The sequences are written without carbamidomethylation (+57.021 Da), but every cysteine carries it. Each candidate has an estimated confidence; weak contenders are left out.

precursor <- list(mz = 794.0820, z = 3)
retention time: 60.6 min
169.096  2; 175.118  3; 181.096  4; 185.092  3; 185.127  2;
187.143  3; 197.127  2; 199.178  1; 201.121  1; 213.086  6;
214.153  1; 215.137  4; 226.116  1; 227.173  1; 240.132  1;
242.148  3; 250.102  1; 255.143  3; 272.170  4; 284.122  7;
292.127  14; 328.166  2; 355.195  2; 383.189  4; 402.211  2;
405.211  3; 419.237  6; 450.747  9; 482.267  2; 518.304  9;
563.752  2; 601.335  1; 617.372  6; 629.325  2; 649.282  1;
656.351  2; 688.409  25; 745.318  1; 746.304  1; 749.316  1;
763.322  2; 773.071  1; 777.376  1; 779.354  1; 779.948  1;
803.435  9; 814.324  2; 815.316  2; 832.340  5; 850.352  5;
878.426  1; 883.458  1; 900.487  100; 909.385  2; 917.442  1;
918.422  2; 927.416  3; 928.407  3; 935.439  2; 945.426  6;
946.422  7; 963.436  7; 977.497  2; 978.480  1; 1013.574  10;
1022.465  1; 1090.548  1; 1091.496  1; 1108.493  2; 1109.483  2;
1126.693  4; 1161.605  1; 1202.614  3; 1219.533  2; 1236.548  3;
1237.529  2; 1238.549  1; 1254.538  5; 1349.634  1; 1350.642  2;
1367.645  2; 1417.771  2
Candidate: LTMSTDNSIYQLLPDAVVFPR (prob. 0.99)
Formula: C107H170N26O33S
Precursor mass error: +4.1 ppm
Intensity explained: 82%
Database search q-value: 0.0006
Order taken from the database: L1-T2, M3-D6, Y10-L12
Fragment annotation:
175.12: y1
185.09: internal PD-CO
187.14: a2
197.13: b2-H2O
199.18: internal LL-CO
201.12: internal SI
213.09: internal PD
214.15: internal QL-CO
215.14: b2
227.17: internal LL
242.15: internal QL
255.14: y2-NH3
272.17: y2
284.12: internal PDA
292.13: internal YQ
328.17: b3-H2O
383.19: internal PDAV
402.21: y3-NH3
405.21: internal IYQ
419.24: y3
450.75: y8^2
518.30: y4
617.37: y5
629.33: internal PDAVVF
649.28: b6
688.41: y6
745.32: b7-H2O
746.30: b7-NH3
763.32: b7
803.44: y7
832.34: b8-H2O
850.35: b8
883.46: y8-NH3
900.49: y8
935.44: a9
945.43: b9-H2O
946.42: b9-H2O 13C
963.44: b9
1013.57: y9
1108.49: b10-H2O
1109.48: b10-NH3
1236.55: b11-H2O
1237.53: b11-NH3
1349.63: b12-H2O
1350.64: b12-H2O 13C
1367.65: b12
1417.77: y12

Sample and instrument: The peptides come from proteins digested with trypsin. Fragmentation by HCD.